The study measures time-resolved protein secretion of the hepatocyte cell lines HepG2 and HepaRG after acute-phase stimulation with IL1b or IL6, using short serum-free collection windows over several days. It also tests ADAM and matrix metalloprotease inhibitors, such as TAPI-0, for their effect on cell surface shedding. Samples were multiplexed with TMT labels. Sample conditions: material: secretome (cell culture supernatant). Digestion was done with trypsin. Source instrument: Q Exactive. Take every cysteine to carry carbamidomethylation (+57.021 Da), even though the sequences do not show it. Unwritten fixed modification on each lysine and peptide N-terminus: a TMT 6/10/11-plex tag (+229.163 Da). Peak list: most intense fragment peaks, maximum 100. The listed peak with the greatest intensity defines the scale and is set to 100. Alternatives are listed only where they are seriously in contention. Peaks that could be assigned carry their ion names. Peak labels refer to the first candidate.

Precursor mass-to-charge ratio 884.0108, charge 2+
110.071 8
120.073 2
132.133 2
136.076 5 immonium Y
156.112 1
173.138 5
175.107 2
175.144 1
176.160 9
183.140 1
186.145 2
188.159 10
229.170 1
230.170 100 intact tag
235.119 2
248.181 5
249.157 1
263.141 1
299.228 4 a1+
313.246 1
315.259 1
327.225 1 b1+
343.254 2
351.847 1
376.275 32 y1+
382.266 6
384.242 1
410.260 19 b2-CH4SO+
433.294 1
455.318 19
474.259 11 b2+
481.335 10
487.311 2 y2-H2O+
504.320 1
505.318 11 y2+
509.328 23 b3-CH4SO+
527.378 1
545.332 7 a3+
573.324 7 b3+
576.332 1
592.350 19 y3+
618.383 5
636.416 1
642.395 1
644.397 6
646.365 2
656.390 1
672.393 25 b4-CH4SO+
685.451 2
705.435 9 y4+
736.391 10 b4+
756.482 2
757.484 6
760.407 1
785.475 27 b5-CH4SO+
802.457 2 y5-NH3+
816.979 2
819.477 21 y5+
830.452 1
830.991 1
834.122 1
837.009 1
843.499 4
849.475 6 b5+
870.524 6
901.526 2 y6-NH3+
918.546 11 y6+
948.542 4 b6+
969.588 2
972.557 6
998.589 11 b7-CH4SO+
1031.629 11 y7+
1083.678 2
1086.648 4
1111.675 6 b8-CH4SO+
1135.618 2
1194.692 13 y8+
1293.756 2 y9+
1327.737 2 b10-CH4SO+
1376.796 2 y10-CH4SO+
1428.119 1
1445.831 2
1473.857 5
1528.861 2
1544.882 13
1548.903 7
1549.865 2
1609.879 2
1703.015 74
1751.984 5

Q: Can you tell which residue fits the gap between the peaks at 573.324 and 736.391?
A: The two peaks differ by 163.067; this matches tyrosine (Y), residue mass 163.063.

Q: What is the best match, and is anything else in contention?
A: PM(+15.99)VYLVNLSEK
Probability: 0.98

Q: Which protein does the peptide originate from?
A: Obg-like ATPase 1 (OLA1, Q9NTK5), residues 224 to 234.

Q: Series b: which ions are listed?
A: b1, b2, b3, b4, b5 and b6.